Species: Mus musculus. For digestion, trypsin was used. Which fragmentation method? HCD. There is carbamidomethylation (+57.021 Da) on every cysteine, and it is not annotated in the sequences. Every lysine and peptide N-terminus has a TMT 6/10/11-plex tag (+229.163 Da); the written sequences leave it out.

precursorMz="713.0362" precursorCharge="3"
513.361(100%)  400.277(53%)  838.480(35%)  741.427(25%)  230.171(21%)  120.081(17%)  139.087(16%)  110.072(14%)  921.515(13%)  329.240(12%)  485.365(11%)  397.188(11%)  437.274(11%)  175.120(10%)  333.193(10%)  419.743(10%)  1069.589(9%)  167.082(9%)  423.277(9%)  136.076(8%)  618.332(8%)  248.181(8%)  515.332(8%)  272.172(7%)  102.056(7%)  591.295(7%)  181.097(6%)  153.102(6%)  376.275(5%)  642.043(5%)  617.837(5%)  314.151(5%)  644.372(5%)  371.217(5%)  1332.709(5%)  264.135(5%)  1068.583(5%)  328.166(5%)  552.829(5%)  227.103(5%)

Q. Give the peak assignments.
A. [(175.120, "y1 +R"), (515.332, "y4 +LNL"), (644.372, "y5 +E"), (741.427, "y6 +P"), (371.217, "y6(2+)"), (838.480, "y7 +P"), (419.743, "y7(2+)"), (329.240, "b1 +V"), (400.277, "b2 +A"), (513.361, "b3 +I"), (921.515, "y8-H3PO4"), (1068.583, "y9-H3PO4"), (485.365, "a3"), (227.103, "int. PE"), (102.056, "E immonium"), (120.081, "F immonium"), (230.171, "whole tag")]

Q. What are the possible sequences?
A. {"VAIPPS(ph)PFT(ph)PPELNLR": 0.99}

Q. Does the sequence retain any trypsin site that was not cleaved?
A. Count: 0.

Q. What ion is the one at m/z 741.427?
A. What appears at m/z 741.427 is y6, namely the last 6 residues (PELNLR), charge 1+.

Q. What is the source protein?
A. Family with sequence similarity 217, member B (Fam217b, A2AJW5), residues 111 to 126.

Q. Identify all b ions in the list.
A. b1, b2 and b3.